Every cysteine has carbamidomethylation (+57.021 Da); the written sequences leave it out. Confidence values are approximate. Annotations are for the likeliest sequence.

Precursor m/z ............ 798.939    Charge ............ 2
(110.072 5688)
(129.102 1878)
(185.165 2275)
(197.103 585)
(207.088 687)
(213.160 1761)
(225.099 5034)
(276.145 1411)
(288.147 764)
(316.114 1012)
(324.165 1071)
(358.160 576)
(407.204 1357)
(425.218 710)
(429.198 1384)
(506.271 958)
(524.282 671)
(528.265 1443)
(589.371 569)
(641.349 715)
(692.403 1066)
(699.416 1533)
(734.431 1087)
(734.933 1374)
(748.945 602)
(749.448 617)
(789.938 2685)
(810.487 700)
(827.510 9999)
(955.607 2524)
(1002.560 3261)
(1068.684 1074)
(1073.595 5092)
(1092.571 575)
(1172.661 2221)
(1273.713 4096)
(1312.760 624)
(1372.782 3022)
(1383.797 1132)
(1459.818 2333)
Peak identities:
589.371  y5
1002.560  y9
1073.595  y10
1172.661  y11
1273.713  y12
1372.782  y13
1459.818  y14
225.099  b2
324.165  b3
425.218  b4
524.282  b5
207.088  b2-18
407.204  b4-18
506.271  b5-18
197.103  a2
789.938  precursor-18(2+)
110.072  Imm-H
Best hit: HSVTVAGNEIILTSR
Estimated confidence: 99%
Lower-ranked matches: none
Mods: none | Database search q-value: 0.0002 | Protein: Stage 0 sporulation protein A homolog (CD630_36000, Q181K2) | Location: 146-160 | Species: Clostridioides difficile | Observed mass: 1595.863 Da | Stretches of unproven order: G7-I10, I11-R15
Likely interfering peptide: VLADELKPNLSLRK, charge 2, m/z 798.48; its peaks: b2 213.160, b5 528.265, b6 641.349, y7 827.510, y8 955.607, y9 1068.684, y11 1312.760, y12 1383.797

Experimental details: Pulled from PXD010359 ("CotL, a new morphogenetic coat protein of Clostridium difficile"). In terms of species, the sample is from Clostridioides difficile 630. The sample: strain: 630; material: spores; extract: total spore proteins, urea 8 M. enzyme=trypsin. Spectra from Q Exactive HF, fragmentation method HCD.